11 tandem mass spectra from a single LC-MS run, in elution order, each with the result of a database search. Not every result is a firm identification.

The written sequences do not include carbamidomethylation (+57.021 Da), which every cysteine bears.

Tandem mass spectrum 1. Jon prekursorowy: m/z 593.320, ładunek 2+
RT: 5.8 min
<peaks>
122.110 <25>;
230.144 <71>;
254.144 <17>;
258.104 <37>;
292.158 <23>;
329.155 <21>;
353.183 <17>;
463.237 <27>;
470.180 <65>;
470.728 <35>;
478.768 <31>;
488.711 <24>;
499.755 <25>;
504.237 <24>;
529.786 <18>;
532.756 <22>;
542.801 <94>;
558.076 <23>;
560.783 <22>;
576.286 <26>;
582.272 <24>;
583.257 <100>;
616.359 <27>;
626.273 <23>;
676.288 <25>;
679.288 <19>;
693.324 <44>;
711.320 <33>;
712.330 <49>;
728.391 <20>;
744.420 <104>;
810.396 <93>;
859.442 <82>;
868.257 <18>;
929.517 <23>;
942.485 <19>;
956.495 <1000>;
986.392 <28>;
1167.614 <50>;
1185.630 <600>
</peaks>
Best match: TKPDQELQVK
Probability correct: 80%
What each peak is: y8 = 956.495 | parent = 1185.630 | y6 = 744.420 | y9++ = 542.801 | y7 = 859.442 | int QE = 258.104 | int PDQELQ = 711.320 | y5 = 616.359

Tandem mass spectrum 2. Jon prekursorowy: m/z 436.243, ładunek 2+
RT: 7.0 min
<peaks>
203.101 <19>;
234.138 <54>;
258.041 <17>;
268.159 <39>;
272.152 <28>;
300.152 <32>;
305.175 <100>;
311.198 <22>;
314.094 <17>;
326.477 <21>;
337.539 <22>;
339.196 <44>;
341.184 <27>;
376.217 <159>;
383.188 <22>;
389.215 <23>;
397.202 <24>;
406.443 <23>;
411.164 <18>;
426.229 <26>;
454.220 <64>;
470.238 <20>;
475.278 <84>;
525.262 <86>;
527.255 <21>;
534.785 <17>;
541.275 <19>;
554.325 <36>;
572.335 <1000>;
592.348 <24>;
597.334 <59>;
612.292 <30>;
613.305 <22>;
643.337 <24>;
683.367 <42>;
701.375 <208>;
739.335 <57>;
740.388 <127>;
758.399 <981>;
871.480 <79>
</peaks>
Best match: IGEPVAASK
Probability correct: 95%
Mods: none
Explained intensity: 80%
Bond coverage: 7 of 8
What each peak is: y6 = 572.335 | y8 = 758.399 | y7 = 701.375 | y4 = 376.217 | y8-H2O = 740.388 | y3 = 305.175 | y5 = 475.278 | parent = 871.480 | y2 = 234.138 | y7-H2O = 683.367 | y6-H2O = 554.325 | b3 = 300.152 | a3 = 272.152 | int PVAAS = 426.229 | b4 = 397.202 | int GEPV = 383.188

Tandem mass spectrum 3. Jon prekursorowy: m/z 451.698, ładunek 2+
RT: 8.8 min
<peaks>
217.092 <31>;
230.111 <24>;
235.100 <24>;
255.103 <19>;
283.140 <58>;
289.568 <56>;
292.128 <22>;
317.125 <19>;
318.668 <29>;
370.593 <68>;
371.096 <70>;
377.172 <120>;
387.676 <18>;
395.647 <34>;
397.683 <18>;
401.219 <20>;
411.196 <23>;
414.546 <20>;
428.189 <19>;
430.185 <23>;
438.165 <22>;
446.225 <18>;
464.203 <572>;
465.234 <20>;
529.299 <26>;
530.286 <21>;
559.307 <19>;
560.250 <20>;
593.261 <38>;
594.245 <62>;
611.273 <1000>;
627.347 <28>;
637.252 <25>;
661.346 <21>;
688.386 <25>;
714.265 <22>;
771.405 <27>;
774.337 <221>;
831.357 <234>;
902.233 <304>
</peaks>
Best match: AGYFSSDR
Probability correct: 95%
Mods: none
Explained intensity: 66%
Bond coverage: 5 of 7
What each peak is: y5 = 611.273 | y4 = 464.203 | y7 = 831.357 | y6 = 774.337 | y3 = 377.172 | y5-NH3 = 594.245 | y5-H2O = 593.261 | b3 = 292.128 | y6++ = 387.676

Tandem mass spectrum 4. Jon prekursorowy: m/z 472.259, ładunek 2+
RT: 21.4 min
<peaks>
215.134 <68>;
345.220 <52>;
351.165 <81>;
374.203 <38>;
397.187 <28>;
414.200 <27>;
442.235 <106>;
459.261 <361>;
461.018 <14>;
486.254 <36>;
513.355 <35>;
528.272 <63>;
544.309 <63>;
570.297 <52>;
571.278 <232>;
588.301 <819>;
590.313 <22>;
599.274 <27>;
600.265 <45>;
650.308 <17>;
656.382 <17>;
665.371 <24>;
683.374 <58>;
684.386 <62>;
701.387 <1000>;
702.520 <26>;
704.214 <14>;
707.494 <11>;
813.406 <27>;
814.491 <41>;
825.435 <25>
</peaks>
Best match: EILENGLR
Probability correct: 98%
Mods: none
Explained intensity: 79%
Bond coverage: 4 of 7
What each peak is: y6 = 701.387 | y5 = 588.301 | y4 = 459.261 | y5-NH3 = 571.278 | y4-NH3 = 442.235 | a2 = 215.134 | y6-H2O = 683.374 | y3 = 345.220 | y5-H2O = 570.297

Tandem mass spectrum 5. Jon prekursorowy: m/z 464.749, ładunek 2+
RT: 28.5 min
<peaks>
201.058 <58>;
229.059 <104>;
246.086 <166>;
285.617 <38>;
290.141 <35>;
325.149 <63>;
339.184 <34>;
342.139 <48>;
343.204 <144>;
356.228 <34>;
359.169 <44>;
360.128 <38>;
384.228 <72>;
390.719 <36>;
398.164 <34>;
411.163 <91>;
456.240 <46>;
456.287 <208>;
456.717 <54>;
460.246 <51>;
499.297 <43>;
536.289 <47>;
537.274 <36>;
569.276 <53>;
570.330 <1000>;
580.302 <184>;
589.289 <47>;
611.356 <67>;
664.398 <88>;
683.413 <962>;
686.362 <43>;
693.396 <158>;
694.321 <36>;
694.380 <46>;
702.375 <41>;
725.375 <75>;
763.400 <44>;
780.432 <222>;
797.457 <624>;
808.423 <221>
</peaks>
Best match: MNLNLPAR
Probability correct: 90%
Mods: none
Explained intensity: 67%
Bond coverage: 5 of 7
What each peak is: y5 = 570.330 | y6 = 683.413 | y7 = 797.457 | y7-NH3 = 780.432 | y4 = 456.287 | b2 = 246.086 | y3 = 343.204 | b2-NH3 = 229.059 | b5-NH3 = 569.276 | b3-NH3 = 342.139 | parent-NH3++ = 456.240 | b3 = 359.169 | y7-NH3++ = 390.719

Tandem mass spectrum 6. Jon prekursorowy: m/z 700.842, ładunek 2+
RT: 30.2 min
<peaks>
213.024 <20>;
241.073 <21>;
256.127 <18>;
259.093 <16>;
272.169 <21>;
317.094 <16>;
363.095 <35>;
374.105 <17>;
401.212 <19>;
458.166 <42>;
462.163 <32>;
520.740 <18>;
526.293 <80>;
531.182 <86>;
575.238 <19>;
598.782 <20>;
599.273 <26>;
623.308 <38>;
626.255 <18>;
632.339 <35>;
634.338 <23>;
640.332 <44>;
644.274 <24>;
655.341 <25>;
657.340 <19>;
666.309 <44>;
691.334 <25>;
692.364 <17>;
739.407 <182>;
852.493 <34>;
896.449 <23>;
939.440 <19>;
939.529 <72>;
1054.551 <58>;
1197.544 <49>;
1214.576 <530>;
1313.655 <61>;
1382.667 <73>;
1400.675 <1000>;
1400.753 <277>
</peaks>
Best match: unassigned

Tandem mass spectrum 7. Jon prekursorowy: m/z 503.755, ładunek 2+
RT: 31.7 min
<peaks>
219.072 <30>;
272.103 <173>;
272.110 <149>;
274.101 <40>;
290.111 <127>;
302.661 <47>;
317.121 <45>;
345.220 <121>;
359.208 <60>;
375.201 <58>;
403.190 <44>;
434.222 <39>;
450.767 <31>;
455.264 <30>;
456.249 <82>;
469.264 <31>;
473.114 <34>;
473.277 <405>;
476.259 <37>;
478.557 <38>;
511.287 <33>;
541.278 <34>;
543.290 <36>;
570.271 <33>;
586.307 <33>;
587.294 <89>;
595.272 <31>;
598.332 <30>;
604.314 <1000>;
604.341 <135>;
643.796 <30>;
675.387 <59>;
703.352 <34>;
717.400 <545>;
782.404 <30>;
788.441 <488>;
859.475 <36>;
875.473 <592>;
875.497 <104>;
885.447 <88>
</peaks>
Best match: MSALMQGLR
Probability correct: 95%
Mods: none
Explained intensity: 76%
Bond coverage: 6 of 8
What each peak is: y5 = 604.314 | y8 = 875.473 | y6 = 717.400 | y7 = 788.441 | y4 = 473.277 | b3-H2O = 272.110 | b3 = 290.111 | y3 = 345.220 | y5-NH3 = 587.294 | y4-NH3 = 456.249 | y6++ = 359.208 | a4 = 375.201 | y5++ = 302.661 | b4 = 403.190 | y4-H2O = 455.264

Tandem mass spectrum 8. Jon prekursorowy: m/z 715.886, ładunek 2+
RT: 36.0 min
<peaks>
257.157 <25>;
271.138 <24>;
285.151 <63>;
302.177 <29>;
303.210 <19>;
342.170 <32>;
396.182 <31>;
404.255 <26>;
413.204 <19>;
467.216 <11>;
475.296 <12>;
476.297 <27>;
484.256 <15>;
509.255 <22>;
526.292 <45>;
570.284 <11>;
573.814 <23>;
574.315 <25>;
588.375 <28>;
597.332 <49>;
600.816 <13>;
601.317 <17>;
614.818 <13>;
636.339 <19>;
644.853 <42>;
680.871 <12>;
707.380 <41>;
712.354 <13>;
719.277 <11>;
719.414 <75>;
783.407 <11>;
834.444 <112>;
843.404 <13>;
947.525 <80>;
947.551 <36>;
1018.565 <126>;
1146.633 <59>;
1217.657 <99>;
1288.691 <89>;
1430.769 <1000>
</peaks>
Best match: (ac)-NQKALNALEYPK
Probability correct: 50%
What each peak is: parent = 1430.769 | y9 = 1018.565 | y7 = 834.444 | y8 = 947.525 | b5 = 597.332 | parent-NH3++ = 707.380 | b4 = 484.256

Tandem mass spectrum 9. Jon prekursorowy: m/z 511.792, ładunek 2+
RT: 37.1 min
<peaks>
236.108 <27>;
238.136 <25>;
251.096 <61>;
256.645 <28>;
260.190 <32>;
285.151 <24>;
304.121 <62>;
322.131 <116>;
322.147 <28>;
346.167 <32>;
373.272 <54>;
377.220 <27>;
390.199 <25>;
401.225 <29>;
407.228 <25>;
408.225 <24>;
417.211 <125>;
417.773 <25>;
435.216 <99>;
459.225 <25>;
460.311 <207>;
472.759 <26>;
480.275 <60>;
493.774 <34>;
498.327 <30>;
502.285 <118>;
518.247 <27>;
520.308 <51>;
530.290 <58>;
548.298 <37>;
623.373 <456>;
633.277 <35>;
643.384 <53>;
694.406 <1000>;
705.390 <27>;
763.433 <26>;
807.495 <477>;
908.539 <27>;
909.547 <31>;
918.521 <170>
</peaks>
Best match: NTIAYSILK
Probability correct: 95%
Mods: none
Explained intensity: 57%
Bond coverage: 5 of 8
What each peak is: y6 = 694.406 | y7 = 807.495 | y5 = 623.373 | y4 = 460.311 | y8 iso1 = 909.547 | y8 = 908.539

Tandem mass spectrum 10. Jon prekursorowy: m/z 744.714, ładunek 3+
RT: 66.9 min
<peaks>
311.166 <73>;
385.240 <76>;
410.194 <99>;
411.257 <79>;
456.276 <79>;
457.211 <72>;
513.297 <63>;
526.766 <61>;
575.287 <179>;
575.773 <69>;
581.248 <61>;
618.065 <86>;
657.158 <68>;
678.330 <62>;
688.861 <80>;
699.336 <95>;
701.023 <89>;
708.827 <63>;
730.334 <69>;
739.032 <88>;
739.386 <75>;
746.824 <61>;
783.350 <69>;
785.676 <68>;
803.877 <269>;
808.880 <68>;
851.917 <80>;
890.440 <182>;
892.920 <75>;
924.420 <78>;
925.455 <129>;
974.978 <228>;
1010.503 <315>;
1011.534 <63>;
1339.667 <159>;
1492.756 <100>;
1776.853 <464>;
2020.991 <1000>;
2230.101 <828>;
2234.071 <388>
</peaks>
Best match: LVATAGLDNEVPDELKDAFSK
Probability correct: 90%
Mods: none
Explained intensity: 31%
Bond coverage: 8 of 20
What each peak is: y16 = 1776.853 | y19++ = 1010.503 | y14++ = 803.877 | y18++ = 974.978 | y10++ = 575.287 | parent-NH3+++ = 739.032 | y15-NH3++ = 851.917 | b5 = 456.276 | b4 = 385.240 | b6 = 513.297 | y6-NH3 = 678.330 | y9++ = 526.766

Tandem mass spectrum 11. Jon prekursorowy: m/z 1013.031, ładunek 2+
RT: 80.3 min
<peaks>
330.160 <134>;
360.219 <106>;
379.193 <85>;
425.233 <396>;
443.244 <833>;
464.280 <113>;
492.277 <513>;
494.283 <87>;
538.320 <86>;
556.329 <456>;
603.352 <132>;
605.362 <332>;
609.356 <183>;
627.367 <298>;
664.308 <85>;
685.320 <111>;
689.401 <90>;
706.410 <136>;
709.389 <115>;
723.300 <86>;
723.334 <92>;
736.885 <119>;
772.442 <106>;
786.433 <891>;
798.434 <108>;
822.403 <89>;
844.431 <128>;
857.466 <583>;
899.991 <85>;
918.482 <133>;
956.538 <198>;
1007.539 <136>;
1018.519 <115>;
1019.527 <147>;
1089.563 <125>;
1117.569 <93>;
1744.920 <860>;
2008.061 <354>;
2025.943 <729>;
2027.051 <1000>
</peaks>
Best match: (pyro)-QAVPLLTTEAPVVGTGMETK
Probability correct: 90%
Mods: cyclisation to pyroglutamate on the N-terminus
Explained intensity: 18%
Bond coverage: 8 of 19
What each peak is: b5 = 492.277 | b6 = 605.362 | y10 iso1 = 1019.527 | b7 = 706.410 | b10 = 1007.539 | b9-H2O = 918.482 | y11 = 1089.563 | y10 = 1018.519 | y7 = 723.334 | y8 = 822.403 | b4 = 379.193

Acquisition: Digestion protease: trypsin.